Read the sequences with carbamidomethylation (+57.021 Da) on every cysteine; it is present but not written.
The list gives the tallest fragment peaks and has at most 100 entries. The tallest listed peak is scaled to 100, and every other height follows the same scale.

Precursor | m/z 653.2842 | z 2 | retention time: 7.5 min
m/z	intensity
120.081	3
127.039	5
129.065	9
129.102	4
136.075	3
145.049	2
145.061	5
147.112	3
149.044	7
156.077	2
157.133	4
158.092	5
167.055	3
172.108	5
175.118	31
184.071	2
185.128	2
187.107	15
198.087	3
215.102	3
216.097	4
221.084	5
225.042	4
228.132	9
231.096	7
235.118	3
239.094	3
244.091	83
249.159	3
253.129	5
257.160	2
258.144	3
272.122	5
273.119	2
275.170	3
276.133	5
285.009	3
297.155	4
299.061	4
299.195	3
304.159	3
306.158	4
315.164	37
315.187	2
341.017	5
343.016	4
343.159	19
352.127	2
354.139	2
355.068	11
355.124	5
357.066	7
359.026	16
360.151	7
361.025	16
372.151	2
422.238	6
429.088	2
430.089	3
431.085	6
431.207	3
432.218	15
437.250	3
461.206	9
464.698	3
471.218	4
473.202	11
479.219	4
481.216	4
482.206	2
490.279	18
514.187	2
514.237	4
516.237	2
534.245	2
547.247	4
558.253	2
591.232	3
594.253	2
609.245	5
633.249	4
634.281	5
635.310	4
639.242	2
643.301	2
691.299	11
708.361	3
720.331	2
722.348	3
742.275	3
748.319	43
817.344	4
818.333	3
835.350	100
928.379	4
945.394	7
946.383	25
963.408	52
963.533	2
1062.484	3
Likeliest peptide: AGDVQSGGSDQER
ID confidence: firm
Other possibilities: n/a
Elemental formula: C49H80N18O24 | Calculated monoisotopic mass: 1304.5593 Da | Explained intensity: 63% | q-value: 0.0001 | Protein: Ryanodine receptor 1 (Ryr1, E9PZQ0) | Location: 3482-3494 | Measured neutral mass: 1304.554 Da | Order not shown by the fragments: A1-G2
Fragment matches: y1 175.118; y2 304.159; y3 432.218; y4 547.247; y5 634.281; y6 691.299; y7 748.319; y8 835.350; y9 963.408; y9²⁺ 482.206; y10 1062.484; b2 129.065; b3 244.091; b4 343.159; b5 471.218; b6 558.253; y1-NH3 158.092; y8-H2O 817.344; y9-H2O 945.394; y9-NH3 946.383; y9-H2O²⁺ 473.202; a3 216.097; a4 315.164; int(SG) 145.061; int(DV-CO) 187.107; int(DV) 215.102; int(VQ) 228.132; int(GDV) 272.122; int(QSG) 273.119

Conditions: The origin of the sample is Mus musculus. The sample: strain: C57BL/6J; material: quadriceps muscle; extract: multiplexed kinase inhibitor bead enrichment. Protein cleavage by trypsin. For these measurements the instrument was Q Exactive HF and fragmentation was done by HCD.